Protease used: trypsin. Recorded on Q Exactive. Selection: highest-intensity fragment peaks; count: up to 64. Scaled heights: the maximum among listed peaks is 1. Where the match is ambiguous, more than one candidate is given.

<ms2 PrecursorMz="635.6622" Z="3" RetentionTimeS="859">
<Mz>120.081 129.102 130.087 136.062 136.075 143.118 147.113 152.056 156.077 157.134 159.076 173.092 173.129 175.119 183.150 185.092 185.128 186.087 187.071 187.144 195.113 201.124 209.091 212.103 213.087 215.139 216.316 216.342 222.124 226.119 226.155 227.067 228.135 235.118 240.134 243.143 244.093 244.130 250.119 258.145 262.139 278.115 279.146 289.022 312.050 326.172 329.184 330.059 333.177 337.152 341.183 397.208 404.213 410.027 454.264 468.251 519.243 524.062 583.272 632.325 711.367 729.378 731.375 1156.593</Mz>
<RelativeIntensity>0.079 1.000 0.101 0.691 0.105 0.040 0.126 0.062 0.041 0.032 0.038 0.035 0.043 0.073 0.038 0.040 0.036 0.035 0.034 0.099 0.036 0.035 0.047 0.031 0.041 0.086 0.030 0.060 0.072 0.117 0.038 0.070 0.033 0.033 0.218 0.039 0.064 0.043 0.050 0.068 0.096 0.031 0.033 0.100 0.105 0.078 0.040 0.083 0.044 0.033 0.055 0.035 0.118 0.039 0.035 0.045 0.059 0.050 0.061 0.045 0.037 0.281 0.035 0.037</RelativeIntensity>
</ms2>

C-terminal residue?
Lysine (K).

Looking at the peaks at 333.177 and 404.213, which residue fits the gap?
A gap of 71.036 fits alanine (A), residue mass 71.037.

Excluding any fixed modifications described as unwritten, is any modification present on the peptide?
No.

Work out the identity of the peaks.
y1 +K at 147.113, y2 +D at 262.139, y3 +A at 333.177, y4 +A at 404.213, y5 +D at 519.243, y6 +L at 632.325, y7 +P at 729.378, y11 at 1156.593, b2 +EK at 258.145, y1-H2O at 129.102, y1-NH3 at 130.087, y2-H2O at 244.130, y7-H2O at 711.367, b2-H2O at 240.134, b3-H2O at 341.183, b4-H2O at 454.264, b6-H2O at 731.375, PLD internal at 326.172, TLN internal at 329.184, PLDA internal at 397.208, PLDAAD internal at 583.272, immonium Y at 136.075

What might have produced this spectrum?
{"EKTLNYGQNKPLDAADK": 0.99}

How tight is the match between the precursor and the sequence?
Error in ppm: +0.4 (calculated m/z 635.6619).

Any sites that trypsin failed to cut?
1 altogether: after K2.

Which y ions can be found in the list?
y1, y2, y3, y4, y5, y6, y7 and y11.

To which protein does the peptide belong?
Uncharacterized protein (AA0117_g10966, A0A4Q4N3L6, Alternaria alternata), residues 117 to 133 (shared; other genes: 1).